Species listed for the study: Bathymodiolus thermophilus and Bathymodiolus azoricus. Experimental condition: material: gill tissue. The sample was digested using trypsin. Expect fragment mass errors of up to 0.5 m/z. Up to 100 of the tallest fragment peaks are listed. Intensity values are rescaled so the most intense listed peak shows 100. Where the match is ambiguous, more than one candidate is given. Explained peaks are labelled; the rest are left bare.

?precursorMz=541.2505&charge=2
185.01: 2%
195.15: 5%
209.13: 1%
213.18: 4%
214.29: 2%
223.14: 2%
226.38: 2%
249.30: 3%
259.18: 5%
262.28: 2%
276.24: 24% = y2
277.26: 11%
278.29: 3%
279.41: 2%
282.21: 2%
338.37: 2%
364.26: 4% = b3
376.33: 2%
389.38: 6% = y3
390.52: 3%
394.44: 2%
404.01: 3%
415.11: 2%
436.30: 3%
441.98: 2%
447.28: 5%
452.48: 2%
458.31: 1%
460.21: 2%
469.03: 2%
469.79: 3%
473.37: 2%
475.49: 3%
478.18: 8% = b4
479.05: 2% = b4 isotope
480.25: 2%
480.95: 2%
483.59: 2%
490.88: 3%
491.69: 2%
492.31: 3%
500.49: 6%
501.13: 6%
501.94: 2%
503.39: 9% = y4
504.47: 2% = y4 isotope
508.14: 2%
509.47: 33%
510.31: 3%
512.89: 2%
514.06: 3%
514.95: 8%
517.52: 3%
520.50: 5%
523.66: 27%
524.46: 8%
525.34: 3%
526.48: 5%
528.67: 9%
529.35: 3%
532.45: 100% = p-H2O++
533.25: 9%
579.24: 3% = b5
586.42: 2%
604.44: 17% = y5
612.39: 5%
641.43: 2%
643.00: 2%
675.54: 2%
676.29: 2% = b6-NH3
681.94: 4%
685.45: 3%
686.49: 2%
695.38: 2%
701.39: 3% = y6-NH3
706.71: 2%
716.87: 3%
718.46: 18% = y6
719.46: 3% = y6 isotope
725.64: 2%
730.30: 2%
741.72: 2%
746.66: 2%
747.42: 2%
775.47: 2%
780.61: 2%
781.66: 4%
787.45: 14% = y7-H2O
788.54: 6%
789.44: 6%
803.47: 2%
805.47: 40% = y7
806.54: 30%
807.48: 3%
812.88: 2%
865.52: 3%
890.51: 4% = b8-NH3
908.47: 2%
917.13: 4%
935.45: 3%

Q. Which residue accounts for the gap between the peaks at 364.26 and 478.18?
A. For a gap of 113.92, the match is asparagine (N), with residue mass 114.04.

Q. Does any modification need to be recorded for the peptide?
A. Yes, the peptide bears oxidation on M1.

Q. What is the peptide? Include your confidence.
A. M(+15.99)ESNTNITR - firm, 99%